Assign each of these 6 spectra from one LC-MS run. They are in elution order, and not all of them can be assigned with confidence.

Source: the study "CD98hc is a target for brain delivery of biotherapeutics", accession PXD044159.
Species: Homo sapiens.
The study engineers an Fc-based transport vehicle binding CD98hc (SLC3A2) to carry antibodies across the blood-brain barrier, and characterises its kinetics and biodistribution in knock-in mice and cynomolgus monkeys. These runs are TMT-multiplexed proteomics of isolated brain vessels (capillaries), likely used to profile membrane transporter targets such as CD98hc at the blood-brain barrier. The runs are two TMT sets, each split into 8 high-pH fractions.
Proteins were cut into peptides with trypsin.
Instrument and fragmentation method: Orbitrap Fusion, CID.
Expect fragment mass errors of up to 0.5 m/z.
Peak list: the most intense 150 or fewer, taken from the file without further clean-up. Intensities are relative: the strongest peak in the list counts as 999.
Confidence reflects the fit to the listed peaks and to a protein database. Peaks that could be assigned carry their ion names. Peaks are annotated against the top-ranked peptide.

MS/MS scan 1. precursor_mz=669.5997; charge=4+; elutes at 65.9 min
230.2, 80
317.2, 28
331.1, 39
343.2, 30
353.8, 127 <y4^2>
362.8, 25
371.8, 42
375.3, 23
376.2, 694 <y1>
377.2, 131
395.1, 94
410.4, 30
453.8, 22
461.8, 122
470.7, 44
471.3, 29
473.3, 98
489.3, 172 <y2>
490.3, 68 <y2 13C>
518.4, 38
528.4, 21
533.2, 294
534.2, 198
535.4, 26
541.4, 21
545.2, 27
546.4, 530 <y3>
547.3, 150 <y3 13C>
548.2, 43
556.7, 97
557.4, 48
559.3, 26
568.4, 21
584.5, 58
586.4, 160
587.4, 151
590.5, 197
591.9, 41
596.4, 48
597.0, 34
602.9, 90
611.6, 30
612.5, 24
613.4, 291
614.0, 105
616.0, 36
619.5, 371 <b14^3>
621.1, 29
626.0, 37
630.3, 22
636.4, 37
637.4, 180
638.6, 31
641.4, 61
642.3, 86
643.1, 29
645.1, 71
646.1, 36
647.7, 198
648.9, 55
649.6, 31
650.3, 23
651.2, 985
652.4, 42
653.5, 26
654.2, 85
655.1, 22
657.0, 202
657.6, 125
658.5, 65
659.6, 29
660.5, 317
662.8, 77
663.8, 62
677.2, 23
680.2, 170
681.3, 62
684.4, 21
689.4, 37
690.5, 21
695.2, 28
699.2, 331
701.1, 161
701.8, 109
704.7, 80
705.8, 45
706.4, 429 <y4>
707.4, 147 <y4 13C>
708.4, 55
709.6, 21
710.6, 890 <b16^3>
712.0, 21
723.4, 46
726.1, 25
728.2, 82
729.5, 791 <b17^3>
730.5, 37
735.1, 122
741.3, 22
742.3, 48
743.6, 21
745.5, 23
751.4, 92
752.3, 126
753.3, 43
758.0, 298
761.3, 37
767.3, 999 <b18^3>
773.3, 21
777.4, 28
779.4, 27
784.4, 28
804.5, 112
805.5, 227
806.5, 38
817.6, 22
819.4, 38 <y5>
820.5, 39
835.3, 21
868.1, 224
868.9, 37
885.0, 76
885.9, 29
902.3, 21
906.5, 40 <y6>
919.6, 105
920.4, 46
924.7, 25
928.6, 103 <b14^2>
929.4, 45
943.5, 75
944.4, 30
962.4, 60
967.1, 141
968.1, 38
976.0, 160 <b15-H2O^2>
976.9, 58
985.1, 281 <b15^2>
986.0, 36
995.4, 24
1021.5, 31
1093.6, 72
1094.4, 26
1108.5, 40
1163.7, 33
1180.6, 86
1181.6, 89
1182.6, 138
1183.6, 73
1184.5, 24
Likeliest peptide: (+229.16)-M(+15.99)PHVQYIHTEASESLC(+57.02)GLK(+229.16) via the M+1 peak
Probability correct: 85%
Not ruled out: (+229.16)-MP(+15.99)HVQYIHTEASESLC(+57.02)GLK(+229.16) via the M+1 peak (10%)
Positional isomers that this scan does not fully resolve.
Share of listed intensity explained: 37%
Protein match: Metalloproteinase inhibitor 3 (TIMP3, P35625)
Residues whose order the peaks leave open: M1-E13

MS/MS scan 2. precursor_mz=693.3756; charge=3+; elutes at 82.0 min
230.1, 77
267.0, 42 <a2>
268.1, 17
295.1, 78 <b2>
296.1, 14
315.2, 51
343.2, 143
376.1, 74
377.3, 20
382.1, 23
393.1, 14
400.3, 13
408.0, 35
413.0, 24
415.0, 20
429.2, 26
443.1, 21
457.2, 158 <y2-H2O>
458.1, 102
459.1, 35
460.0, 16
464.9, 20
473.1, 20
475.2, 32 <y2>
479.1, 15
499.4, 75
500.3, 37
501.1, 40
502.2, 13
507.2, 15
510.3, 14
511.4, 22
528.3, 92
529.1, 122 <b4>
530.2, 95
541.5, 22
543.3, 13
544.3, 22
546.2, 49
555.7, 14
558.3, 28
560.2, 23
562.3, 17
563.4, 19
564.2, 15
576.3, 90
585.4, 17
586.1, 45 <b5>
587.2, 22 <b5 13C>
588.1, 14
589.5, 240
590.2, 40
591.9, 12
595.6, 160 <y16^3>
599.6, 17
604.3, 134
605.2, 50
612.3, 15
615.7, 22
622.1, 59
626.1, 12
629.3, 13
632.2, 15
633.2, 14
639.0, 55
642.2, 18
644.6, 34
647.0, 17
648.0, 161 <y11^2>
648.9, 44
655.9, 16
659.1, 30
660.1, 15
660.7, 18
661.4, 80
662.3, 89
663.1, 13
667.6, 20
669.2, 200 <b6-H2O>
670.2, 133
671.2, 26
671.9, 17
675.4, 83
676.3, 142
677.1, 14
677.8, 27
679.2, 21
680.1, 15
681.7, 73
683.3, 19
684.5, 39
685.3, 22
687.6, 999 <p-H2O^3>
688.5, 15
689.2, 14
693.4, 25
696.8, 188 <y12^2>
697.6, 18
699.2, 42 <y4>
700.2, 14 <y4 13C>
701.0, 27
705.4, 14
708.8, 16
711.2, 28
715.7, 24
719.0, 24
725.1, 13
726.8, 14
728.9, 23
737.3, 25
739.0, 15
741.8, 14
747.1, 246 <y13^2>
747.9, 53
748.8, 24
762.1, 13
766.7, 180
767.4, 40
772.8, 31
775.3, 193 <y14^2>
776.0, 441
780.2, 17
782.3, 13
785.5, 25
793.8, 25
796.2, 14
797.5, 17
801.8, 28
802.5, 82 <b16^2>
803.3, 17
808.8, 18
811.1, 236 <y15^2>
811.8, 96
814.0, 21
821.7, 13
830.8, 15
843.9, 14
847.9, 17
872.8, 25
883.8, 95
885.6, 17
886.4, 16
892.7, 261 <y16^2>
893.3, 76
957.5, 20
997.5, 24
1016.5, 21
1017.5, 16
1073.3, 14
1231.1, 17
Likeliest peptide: FFYAGTPPAGLAADSHVK(+229.16)
Probability correct: 90%
Share of listed intensity explained: 39%
Protein match: Endonuclease domain-containing 1 protein (ENDOD1, O94919)
Residues whose order the peaks leave open: P8-D14, S15-H16, V17-K18

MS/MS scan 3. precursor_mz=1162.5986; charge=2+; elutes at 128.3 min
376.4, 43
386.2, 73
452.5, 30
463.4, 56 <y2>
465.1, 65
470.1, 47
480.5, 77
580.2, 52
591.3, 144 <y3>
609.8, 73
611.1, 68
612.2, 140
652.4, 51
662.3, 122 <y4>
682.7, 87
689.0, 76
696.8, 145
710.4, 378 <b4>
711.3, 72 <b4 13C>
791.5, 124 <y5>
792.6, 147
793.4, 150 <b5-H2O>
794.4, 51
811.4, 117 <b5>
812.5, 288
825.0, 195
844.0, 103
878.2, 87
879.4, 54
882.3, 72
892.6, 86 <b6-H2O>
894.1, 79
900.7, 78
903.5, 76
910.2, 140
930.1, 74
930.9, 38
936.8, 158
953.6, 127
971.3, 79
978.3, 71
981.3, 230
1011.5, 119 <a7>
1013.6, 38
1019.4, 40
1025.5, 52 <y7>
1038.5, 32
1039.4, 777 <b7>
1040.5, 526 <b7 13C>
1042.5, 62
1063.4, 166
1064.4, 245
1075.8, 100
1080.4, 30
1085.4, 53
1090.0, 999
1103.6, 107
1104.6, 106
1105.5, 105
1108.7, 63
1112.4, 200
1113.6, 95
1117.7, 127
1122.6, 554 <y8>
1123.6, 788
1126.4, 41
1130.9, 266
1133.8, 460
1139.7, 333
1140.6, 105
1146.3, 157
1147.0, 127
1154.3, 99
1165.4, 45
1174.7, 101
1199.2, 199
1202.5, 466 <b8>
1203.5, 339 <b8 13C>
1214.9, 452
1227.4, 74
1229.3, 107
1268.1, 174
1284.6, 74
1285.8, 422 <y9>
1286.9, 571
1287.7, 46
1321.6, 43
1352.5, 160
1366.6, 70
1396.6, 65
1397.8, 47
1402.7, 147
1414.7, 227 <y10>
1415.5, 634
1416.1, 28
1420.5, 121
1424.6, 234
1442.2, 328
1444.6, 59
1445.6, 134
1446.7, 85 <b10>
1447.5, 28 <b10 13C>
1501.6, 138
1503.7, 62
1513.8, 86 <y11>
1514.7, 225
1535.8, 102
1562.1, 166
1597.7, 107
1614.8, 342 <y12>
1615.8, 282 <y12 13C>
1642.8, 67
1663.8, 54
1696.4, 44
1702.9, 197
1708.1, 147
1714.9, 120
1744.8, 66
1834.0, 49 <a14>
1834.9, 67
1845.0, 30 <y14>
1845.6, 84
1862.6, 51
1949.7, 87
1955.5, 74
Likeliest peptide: (+229.16)-SYMVTVEYPFSEAQSK(+229.16)
Probability correct: 99%
Share of listed intensity explained: 29%
Protein match: von Willebrand factor (VWF, P04275)
Residues whose order the peaks leave open: S1-Y2, M3-V4, S15-K16

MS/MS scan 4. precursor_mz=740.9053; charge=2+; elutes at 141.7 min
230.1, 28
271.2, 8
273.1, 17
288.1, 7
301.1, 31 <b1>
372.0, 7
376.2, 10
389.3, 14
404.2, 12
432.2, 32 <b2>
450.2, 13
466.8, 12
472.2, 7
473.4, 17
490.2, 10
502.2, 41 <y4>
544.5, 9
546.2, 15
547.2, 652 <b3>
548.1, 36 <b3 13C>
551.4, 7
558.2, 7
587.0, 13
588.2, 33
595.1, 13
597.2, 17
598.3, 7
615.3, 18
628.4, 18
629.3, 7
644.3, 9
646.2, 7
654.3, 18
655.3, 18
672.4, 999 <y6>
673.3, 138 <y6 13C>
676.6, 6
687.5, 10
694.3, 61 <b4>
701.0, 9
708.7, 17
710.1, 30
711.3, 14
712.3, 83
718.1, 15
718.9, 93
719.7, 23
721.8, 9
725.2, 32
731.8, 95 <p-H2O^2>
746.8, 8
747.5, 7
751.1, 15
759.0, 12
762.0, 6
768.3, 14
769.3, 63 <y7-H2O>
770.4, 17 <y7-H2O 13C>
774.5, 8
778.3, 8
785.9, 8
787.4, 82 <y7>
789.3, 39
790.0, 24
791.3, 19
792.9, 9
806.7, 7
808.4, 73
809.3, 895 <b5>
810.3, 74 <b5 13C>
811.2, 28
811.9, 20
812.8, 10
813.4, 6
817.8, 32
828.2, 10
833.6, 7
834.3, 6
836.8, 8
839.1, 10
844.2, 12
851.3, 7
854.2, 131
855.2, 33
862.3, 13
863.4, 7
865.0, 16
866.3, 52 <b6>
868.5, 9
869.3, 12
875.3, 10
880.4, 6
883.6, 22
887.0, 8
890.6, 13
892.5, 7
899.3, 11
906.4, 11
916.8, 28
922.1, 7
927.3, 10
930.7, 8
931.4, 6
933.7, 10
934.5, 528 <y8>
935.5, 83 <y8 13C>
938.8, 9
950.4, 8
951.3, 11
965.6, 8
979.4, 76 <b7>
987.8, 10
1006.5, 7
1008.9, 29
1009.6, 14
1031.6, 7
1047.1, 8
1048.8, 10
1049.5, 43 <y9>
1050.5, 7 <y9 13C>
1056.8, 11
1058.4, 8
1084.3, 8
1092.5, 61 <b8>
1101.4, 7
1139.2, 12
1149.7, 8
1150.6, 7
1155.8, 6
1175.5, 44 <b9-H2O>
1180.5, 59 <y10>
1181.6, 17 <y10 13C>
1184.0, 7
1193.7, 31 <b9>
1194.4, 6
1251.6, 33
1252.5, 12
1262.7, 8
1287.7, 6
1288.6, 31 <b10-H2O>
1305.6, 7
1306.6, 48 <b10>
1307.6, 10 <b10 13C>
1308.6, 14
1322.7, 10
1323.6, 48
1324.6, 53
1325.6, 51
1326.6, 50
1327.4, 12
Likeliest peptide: (+229.16)-AMDFN(+0.98)GILTIR
Probability correct: 98%
Share of listed intensity explained: 68%
Protein match: Basement membrane-specific heparan sulfate proteoglycan core protein (HSPG2, P98160)
Residues whose order the peaks leave open: none

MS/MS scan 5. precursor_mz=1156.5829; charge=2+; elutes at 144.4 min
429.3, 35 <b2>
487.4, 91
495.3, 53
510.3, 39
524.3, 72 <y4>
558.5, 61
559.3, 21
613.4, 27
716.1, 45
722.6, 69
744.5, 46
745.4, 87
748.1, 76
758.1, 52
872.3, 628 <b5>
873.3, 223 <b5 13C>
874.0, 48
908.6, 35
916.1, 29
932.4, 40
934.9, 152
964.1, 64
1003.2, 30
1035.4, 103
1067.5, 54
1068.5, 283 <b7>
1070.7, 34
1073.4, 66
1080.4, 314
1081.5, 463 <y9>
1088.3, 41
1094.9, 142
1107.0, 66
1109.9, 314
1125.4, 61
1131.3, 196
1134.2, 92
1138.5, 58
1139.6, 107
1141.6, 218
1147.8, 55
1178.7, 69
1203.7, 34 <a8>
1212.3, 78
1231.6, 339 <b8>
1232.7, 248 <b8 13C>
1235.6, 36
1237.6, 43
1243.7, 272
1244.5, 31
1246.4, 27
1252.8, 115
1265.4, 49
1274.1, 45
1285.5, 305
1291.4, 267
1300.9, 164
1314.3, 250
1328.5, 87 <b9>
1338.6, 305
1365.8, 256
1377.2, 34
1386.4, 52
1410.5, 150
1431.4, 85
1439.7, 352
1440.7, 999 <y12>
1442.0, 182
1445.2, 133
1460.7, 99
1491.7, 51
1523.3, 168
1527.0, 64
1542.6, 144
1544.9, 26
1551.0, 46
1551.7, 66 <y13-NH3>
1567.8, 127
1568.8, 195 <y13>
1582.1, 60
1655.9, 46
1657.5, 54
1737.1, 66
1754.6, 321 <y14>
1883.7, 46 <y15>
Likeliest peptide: (+229.16)-AQEWQPVYPMSQ(+0.98)LSFDR
Probability correct: 50%
Not ruled out: (+229.16)-AQEWQPVYPMSQLSFDR via the M+1 peak (40%)
The extra dalton could be deamidation or an isotope peak.
Protein match: Tyrosine-protein kinase JAK1 (JAK1, P23458)

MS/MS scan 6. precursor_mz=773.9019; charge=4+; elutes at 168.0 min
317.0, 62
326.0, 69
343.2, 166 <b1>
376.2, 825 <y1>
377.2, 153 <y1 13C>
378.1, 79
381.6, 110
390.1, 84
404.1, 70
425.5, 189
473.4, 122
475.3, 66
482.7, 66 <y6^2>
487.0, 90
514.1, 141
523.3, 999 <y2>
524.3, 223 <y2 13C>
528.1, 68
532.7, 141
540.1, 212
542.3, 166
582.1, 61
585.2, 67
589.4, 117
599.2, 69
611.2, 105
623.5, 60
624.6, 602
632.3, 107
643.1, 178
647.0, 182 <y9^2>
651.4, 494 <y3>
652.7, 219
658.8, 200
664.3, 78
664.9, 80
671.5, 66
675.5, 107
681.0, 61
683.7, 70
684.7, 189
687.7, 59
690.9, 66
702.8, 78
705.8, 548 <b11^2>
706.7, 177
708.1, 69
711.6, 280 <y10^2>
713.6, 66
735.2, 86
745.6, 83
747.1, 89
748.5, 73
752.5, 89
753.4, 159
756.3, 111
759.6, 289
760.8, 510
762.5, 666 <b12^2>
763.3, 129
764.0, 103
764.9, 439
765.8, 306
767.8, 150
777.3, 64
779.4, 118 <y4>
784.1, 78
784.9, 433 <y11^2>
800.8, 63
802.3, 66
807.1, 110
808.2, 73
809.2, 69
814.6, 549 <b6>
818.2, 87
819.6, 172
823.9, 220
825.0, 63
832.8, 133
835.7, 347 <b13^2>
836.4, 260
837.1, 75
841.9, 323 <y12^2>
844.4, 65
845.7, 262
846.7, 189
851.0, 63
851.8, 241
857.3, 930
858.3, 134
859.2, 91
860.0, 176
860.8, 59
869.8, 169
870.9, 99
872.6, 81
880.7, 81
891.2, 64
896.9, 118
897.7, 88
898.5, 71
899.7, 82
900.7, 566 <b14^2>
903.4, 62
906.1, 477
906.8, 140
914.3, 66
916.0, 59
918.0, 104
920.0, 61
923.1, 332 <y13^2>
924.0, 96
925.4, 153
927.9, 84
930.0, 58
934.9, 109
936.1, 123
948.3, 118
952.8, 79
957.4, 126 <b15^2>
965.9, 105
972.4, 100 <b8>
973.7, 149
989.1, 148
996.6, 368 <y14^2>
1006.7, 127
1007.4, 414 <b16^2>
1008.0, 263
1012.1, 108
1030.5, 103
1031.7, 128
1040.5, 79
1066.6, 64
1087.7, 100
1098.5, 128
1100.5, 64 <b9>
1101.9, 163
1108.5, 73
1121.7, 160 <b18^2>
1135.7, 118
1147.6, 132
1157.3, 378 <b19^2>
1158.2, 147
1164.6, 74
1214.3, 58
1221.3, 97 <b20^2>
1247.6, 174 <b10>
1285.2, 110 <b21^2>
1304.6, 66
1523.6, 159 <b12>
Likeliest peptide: (+229.16)-LPSTGEGTQFYLFENVDNAQQFK(+229.16) via the M+1 peak
Probability correct: 99%
Share of listed intensity explained: 37%
Protein match: Heme oxygenase 2 (HMOX2, P30519)
Residues whose order the peaks leave open: P2-E6, G7-T8